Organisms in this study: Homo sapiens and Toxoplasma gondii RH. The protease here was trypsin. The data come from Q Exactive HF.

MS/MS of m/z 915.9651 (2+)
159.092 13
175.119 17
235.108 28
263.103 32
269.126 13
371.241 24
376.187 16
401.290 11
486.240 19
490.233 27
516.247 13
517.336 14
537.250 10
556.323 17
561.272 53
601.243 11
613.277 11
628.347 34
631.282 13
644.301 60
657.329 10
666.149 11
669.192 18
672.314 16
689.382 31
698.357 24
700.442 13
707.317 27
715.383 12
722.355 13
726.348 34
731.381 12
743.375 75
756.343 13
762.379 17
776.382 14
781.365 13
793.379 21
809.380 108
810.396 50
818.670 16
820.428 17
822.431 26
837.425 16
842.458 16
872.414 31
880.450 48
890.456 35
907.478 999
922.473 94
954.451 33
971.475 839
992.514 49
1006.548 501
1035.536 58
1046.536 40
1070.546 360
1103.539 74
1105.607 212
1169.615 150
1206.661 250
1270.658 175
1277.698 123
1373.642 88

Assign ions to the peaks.
y1 175.12
y3 371.24
y5 556.32
y9 971.48
y9 2+ 486.24
y10 1070.55
y11 1169.62
y12 1270.66
b2 263.10
b3 376.19
b4 490.23
b5 561.27
y9-CH4SO 907.48
y9-NH3 954.45
y10-CH4SO 1006.55
y11-CH4SO 1105.61
y12-CH4SO 1206.66
y13-CH4SO 1277.70
b6-H2O 644.30
b7-H2O 743.38
a2 235.11
PGN internal 269.13
PGNM(ox)GQ internal 601.24

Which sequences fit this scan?
#1 DFLNATVVPGNM(ox)GQPVR	99%

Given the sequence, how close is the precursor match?
The calculated value is m/z 915.9620, and the resulting error is +3.4 ppm.

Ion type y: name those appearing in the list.
y1, y3, y5, y9, y10, y11 and y12.